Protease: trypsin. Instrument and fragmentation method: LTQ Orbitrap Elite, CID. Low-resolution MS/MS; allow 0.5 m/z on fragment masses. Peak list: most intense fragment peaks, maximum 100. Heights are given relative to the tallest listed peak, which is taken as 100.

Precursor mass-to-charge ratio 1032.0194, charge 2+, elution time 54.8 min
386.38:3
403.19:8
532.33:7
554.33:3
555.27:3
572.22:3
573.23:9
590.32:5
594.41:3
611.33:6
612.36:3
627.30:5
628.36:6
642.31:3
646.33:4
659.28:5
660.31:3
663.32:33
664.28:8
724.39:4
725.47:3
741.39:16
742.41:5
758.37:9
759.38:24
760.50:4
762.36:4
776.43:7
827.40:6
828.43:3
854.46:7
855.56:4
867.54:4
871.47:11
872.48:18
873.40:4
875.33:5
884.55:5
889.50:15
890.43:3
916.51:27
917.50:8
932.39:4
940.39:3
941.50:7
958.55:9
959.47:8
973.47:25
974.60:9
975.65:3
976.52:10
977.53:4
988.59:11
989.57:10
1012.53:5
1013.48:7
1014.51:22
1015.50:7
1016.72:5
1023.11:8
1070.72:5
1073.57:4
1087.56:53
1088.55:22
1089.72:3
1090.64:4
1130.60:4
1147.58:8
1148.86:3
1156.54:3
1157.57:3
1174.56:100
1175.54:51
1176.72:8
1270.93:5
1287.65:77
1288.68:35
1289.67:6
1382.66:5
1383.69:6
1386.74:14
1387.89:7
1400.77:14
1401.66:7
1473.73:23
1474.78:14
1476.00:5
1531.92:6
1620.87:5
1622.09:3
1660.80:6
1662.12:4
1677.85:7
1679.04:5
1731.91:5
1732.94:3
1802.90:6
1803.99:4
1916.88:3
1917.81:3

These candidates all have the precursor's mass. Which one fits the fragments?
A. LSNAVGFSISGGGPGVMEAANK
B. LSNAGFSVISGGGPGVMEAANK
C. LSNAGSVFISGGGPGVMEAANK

Select B (LSNAGFSVISGGGPGVMEAANK).

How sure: 0.99
Assigned peaks: 403.19 is y4, 532.33 is y5, 572.22 is b6-H2O, 573.23 is b6-NH3, 590.32 is b6, 646.33 is y6-NH3, 659.28 is b7-H2O, 663.32 is y6, 664.28 is y6 iso1, 758.37 is b8-H2O, 759.38 is b8-NH3, 760.50 is b8-NH3 iso1, 762.36 is y7, 776.43 is b8, 871.47 is b9-H2O, 872.48 is b9-NH3, 873.40 is b9-NH3 iso1, 889.50 is b9, 890.43 is b9 iso1, 916.51 is y9, 917.50 is y9 iso1, 958.55 is b10-H2O, 973.47 is y10, 974.60 is y10 iso1, 976.52 is b10, 977.53 is b10 iso1, 1012.53 is y11-H2O, 1013.48 is y11-NH3, 1023.11 is prec-H2O²⁺, 1073.57 is b12-NH3, 1087.56 is y12, 1088.55 is y12 iso1, 1090.64 is b12, 1130.60 is b13-NH3, 1147.58 is b13, 1156.54 is y13-H2O, 1174.56 is y13, 1175.54 is y13 iso1, 1287.65 is y14, 1288.68 is y14 iso1, 1382.66 is b16-H2O, 1383.69 is b16-NH3, 1386.74 is y15, 1387.89 is y15 iso1, 1400.77 is b16, 1401.66 is b16 iso1, 1473.73 is y16, 1474.78 is y16 iso1, 1531.92 is b17, 1620.87 is y17, 1677.85 is y18, 1679.04 is y18 iso1, 1802.90 is b20, 1803.99 is b20 iso1, 1916.88 is b21, 1917.81 is b21 iso1